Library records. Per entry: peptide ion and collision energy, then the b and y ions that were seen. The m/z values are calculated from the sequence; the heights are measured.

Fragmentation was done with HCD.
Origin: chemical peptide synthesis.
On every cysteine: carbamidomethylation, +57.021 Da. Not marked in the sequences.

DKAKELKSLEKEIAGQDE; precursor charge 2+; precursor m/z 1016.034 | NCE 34
148.060 27 y1
244.129 63 b2
263.087 38 y2
315.166 90 b3
443.261 38 b4
448.167 27 y4
519.205 46 y5
572.304 48 b5
632.289 21 y6
635.872 23 b11^2
685.388 92 b6
700.393 100 b12^2
756.935 42 b13^2
792.454 46 b14^2
813.483 37 b7
820.965 25 b15^2
884.994 25 b16^2
889.426 29 y8
900.515 31 b8
942.507 19 b17^2
958.520 25 y17^2
1013.599 19 b9
1142.642 40 b10
1218.585 21 y11
1346.680 27 y12
1399.779 19 b12

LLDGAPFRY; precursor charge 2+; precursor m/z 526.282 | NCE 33
182.081 7 y1
227.175 13 b2
291.655 2 y4^2
338.182 1 y2
342.202 3 b3
582.303 43 y4
653.341 6 y5
710.362 50 y6
825.389 100 y7
938.473 15 y8

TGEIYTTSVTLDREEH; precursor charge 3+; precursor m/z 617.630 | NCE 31
156.077 100 y1
159.076 53 b2
285.119 5 y2
288.119 77 b3
401.203 7 b4
414.162 1 y3
450.215 3 y7^2
499.749 3 y8^2
543.265 7 y9^2
570.263 10 y4
593.789 12 y10^2
644.312 16 y11^2
685.290 9 y5
725.844 14 y12^2
782.386 4 y13^2
798.374 8 y6
899.422 28 y7
998.490 8 y8
1085.522 11 y9
1186.570 8 y10

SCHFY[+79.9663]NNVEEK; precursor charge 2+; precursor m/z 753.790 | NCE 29
147.113 15 y1
248.070 5 b2
276.155 28 y2
385.129 31 b3
388.117 1 b5^2
405.198 18 y3
502.160 4 b7^2
504.266 4 y4
532.197 11 b4
551.694 5 b8^2
618.309 5 y5
630.258 100 y9^2
710.274 8 y10^2
732.352 7 y6
775.227 6 b5
889.270 6 b6
975.382 21 y7
1003.313 16 b7
1102.381 18 b8
1122.450 35 y8
1231.424 22 b9
1259.509 12 y9
1360.466 8 b10